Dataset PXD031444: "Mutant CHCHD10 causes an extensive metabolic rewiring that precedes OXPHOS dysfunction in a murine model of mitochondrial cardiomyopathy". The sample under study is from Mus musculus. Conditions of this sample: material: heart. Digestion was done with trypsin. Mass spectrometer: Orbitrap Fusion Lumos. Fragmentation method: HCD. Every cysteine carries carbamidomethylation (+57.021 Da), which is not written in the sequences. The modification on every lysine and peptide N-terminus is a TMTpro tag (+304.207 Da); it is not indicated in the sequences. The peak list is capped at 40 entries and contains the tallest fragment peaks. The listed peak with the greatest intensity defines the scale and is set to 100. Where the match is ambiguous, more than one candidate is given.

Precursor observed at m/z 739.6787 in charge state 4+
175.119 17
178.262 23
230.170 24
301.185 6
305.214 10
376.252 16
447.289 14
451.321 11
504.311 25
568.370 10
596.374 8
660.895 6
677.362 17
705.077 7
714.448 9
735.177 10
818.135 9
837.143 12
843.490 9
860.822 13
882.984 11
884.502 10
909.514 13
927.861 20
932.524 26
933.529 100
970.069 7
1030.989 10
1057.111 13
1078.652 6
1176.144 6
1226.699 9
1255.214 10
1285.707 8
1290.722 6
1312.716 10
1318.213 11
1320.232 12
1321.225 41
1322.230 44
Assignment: AAGPLESSGKEEITQLKER (99%)
Modified residues: only the fixed ones | Chemical formula: C110[13C]21H222N28[15N]6O41 | Theoretical neutral mass: 2954.6858 Da | Bond coverage: 10 of 18 | Source protein: Ribosome-binding protein 1 (Rrbp1, Q99PL5) | Location: 1529-1547 | Protein's organism: Mus musculus
Ion assignments: 175.119: y1 | 1078.652: y6 | 596.374: y7(2+) | 660.895: y8(2+) | 970.069: y11(2+) | 1057.111: y13(2+) | 705.077: y13(3+) | 1226.699: y16(2+) | 818.135: y16(3+) | 1255.214: y17(2+) | 837.143: y17(3+) | 1290.722: y18(2+) | 860.822: y18(3+) | 376.252: b1 | 447.289: b2 | 504.311: b3 | 714.448: b5 | 843.490: b6 | 882.984: b12(2+) | 927.861: b18(3+) | 735.177: precursor-H2O(4+) | 305.214: intact tag